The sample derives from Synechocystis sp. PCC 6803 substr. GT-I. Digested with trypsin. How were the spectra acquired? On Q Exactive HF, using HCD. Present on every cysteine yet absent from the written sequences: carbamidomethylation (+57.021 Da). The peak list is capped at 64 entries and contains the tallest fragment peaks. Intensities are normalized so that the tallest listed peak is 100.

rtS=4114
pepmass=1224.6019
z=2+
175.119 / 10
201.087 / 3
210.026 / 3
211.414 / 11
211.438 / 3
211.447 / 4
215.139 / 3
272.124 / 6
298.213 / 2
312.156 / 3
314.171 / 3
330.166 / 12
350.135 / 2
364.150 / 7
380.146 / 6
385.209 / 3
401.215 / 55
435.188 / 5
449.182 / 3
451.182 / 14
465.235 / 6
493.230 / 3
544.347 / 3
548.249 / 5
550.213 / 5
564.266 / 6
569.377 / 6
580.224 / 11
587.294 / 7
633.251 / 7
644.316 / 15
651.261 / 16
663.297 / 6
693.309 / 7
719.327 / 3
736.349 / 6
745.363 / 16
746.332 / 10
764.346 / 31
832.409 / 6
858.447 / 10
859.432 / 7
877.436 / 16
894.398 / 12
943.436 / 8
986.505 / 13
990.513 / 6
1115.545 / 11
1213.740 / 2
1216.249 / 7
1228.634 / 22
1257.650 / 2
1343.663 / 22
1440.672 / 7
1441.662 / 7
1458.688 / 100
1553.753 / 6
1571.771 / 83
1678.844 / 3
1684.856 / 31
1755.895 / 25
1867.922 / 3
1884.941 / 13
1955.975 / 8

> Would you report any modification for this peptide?
Reportable modification: yes; deamidation on N10.

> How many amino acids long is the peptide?
It contains 21 residues.

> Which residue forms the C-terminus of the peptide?
Arginine, i.e. R.

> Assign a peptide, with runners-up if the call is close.
ITDYAEALLN(+0.98)DLEQLTGWPER [0.99]

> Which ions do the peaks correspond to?
y1 175.119, int AE 201.087, b2 215.139, int AEA 272.124, int ALL 298.213, b3-H2O 312.156, int EAL 314.171, b3 330.166, int DYA 350.135, int YAE 364.150, int TDY 380.146, int AEAL 385.209, y3 401.215, int YAEA 435.188, int TDYA 451.182, a4 465.235, b4 493.230, b5 564.266, y4 587.294, y5 644.316, b6 693.309, a7 736.349, y6 745.363, b7-H2O 746.332, b7 764.346, y7 858.447, b8 877.436, y8 986.505, b9 990.513, y9 1115.545, y10 1228.634, y11 1343.663, y12-H2O 1440.672, y12-NH3 1441.662, y12 1458.688, y13-H2O 1553.753, y13 1571.771, y14 1684.856, y15 1755.895, y16-NH3 1867.922, y16 1884.941, y17 1955.975

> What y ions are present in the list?
y1, y3, y4, y5, y6, y7, y8, y9, y10, y11, y12, y13, y14, y15, y16 and y17.

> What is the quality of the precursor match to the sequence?
The calculated m/z equals 1224.6001; accordingly, the error equals +1.5 ppm.